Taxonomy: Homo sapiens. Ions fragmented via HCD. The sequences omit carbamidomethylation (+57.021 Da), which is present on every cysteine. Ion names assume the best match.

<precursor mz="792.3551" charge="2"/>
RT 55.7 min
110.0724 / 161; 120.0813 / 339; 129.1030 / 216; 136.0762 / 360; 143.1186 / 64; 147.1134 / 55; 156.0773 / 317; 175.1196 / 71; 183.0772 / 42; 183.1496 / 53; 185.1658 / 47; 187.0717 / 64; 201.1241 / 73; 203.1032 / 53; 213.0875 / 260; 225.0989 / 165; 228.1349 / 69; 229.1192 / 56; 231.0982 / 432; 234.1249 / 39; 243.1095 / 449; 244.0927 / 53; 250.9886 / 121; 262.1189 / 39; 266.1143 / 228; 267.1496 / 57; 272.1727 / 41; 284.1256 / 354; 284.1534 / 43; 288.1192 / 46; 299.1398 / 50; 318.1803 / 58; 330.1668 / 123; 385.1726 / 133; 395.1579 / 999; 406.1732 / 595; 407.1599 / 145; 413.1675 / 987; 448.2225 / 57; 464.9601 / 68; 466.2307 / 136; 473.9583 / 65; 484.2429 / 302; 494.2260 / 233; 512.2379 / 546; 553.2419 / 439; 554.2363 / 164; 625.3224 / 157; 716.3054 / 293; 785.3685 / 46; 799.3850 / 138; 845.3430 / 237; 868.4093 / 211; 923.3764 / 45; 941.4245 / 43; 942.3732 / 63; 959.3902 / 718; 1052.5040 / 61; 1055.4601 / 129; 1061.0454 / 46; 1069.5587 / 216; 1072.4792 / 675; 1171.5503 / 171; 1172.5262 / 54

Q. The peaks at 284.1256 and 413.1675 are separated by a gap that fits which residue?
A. The match is glutamate (E): gap 129.0419, residue mass 129.0426.

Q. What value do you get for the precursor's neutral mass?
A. It comes to 1582.696 Da, via (m/z − 1.00728) × 2.

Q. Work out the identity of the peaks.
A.
- 156.0773: y1
- 243.1095: y2
- 406.1732: y3
- 553.2419: y4
- 716.3054: y5
- 845.3430: y6
- 959.3902: y7
- 1072.4792: y8
- 1171.5503: y9
- 183.0772: b2
- 284.1256: b3
- 413.1675: b4
- 512.2379: b5
- 625.3224: b6
- 868.4093: b8
- 225.0989: y2-H2O
- 942.3732: y7-NH3
- 1055.4601: y8-NH3
- 266.1143: b3-H2O
- 395.1579: b4-H2O
- 494.2260: b5-H2O
- 385.1726: a4
- 484.2429: a5
- 201.1241: int(EV-CO)
- 203.1032: int(TE-CO)
- 213.0875: int(TE-H2O)
- 228.1349: int(LN)
- 229.1192: int(EV)
- 231.0982: int(TE)
- 244.0927: int(NE)
- 330.1668: int(TEV)
- 407.1599: int(NEY)
- 110.0724: H immonium
- 120.0813: F immonium
- 136.0762: Y immonium

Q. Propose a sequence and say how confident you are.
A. (pyro)-QATEVLNEYFYSH
Estimated confidence: confident, 99%

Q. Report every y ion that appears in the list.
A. y1, y2, y3, y4, y5, y6, y7, y8 and y9.